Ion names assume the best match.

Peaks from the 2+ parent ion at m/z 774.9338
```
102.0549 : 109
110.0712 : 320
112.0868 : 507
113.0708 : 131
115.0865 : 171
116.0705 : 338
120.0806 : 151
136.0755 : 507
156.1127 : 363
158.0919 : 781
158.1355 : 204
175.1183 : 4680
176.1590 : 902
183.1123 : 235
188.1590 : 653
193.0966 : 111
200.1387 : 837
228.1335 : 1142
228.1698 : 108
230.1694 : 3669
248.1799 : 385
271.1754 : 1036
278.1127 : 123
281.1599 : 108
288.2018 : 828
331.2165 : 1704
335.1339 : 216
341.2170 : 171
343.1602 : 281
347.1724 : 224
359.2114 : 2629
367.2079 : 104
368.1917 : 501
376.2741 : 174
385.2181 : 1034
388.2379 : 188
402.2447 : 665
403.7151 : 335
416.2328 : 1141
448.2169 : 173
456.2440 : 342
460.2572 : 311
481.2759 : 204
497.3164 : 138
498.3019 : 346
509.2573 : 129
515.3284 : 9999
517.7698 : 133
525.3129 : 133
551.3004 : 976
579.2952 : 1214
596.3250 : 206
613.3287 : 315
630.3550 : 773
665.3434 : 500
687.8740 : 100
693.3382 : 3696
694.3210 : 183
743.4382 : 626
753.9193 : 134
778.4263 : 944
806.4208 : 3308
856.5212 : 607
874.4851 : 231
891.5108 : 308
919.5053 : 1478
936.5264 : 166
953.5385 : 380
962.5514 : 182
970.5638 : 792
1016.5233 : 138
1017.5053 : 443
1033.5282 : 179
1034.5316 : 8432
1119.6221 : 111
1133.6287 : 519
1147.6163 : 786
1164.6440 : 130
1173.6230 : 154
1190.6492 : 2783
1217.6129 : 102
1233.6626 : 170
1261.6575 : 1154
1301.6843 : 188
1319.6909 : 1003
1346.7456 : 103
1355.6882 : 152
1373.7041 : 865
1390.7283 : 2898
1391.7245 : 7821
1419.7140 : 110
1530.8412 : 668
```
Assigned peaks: {"175.1183": "y1", "288.2018": "y2", "402.2447": "y3", "515.3284": "y4", "630.3550": "y5", "743.4382": "y6", "856.5212": "y7", "970.5638": "y8", "1133.6287": "y9", "1190.6492": "y10", "359.2114": "b1", "416.2328": "b2", "579.2952": "b3", "693.3382": "b4", "806.4208": "b5", "919.5053": "b6", "1034.5316": "b7", "1147.6163": "b8", "1261.6575": "b9", "158.0919": "y1-NH3", "271.1754": "y2-NH3", "385.2181": "y3-NH3", "497.3164": "y4-H2O", "498.3019": "y4-NH3", "613.3287": "y5-NH3", "953.5385": "y8-NH3", "1173.6230": "y10-NH3", "1016.5233": "b7-H2O", "1017.5053": "b7-NH3", "331.2165": "a1", "388.2379": "a2", "551.3004": "a3", "665.3434": "a4", "778.4263": "a5", "891.5108": "a6", "1119.6221": "a8", "1233.6626": "a9", "200.1387": "NL-CO internal", "228.1335": "NL internal", "278.1127": "YN internal", "335.1339": "GYN internal", "341.2170": "NLL internal", "343.1602": "DIN internal", "448.2169": "GYNL internal", "456.2440": "NLLD internal", "102.0549": "immonium E", "112.0868": "immonium R-NH3", "136.0755": "immonium Y", "230.1694": "whole tag"}
Sequence: (tmt)-EGYNLLDINLR 99%
Monoisotopic mass: 1547.8510 Da | Intensity explained: 75% | Bonds covered: 10 of 10 | Protein: L-2-hydroxyglutarate dehydrogenase, mitochondrial (v1g172254, A7SMW7) | Position in protein: 329-339 | Organism: Nematostella vectensis | Measured neutral mass: 1547.853 Da

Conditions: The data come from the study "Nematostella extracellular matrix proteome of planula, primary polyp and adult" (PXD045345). Sample from Nematostella vectensis. Experimental condition: material: decellularized mesoglea (extracellular matrix). The protease here was trypsin. MS/MS acquired on Q Exactive.